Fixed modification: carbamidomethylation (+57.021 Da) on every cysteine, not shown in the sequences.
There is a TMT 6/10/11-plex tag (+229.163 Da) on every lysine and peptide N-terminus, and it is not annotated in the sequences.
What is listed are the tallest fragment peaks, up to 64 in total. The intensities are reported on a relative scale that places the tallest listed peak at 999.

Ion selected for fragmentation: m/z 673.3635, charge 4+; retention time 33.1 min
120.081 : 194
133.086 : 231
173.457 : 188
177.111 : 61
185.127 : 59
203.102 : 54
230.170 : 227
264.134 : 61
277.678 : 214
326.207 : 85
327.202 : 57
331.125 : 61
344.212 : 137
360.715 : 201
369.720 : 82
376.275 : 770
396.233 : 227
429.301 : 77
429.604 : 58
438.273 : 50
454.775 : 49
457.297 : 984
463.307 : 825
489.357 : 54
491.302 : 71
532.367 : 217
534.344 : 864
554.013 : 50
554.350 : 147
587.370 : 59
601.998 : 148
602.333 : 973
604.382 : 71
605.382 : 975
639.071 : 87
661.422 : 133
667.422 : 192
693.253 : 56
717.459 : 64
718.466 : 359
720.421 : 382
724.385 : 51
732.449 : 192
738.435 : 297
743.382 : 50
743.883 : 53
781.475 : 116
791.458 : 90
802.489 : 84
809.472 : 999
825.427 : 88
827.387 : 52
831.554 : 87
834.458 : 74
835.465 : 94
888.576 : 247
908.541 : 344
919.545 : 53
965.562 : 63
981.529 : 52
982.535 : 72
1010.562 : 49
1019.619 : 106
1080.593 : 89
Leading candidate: NLPPSAVGDSGNFDAMGLLAASK
How sure: almost certain, 99%
Modified residues: only the fixed ones
Molecular formula: C112[13C]8H194N28[15N]2O37S
Monoisotopic mass: 2689.4151 Da
Precursor mass error: +3.6 ppm
Bond coverage: 16 of 22
Order not fixed by the main ion series: P4-S5, S10-A15
Identified fragments: {"y1 +K": 376.28, "y2 +S": 463.31, "y3 +A": 534.34, "y4 +A": 605.38, "y5 +L": 718.47, "y6 +L": 831.55, "y7 +G": 888.58, "y8 +M": 1019.62, "b1 +N": 344.21, "b2 +L": 457.30, "b3 +P": 554.35, "b5 +PS": 738.44, "b6 +A": 809.47, "b7 +V": 908.54, "b8 +G": 965.56, "b9 +D": 1080.59, "y4-H2O": 587.37, "b5-H2O": 720.42, "b6-H2O": 791.46, "a2": 429.30, "a6": 781.48, "LA internal": 185.13, "imm(F)": 120.08, "tag ion": 230.17}

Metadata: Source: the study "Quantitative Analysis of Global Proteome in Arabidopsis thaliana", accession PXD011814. Sample species: Arabidopsis thaliana. Sample conditions: material: seedling. Proteolysis: trypsin. Precursors were fragmented using HCD; instrument: Q Exactive.